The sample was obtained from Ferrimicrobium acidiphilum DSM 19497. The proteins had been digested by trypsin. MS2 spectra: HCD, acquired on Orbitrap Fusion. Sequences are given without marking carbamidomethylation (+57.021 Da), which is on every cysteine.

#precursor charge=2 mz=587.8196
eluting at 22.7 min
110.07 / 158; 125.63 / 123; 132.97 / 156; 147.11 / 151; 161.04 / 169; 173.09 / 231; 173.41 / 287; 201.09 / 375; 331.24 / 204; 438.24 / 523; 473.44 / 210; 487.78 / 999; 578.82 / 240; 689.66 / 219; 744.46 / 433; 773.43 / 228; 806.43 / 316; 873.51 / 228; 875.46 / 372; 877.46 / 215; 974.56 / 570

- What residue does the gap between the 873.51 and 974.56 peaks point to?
  A residue mass of 101.05, that of threonine (T), matches the observed gap of 101.05.

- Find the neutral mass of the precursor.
  The neutral mass is 1173.625 Da, from (m/z − 1.00728) × 2.

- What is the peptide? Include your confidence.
  AETEGKVELAK
Est. probability: 99%

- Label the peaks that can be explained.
  - 487.78: y9++
- 974.56: y9
- 744.46: y7
- 201.09: b2
- 578.82: parent-H2O++
- 173.09: a2
- 873.51: y8
- 331.24: y3
- 147.11: y1

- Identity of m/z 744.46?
  The peak at m/z 744.46 comes from y7, that is, the last 7 residues (GKVELAK), charge 1+.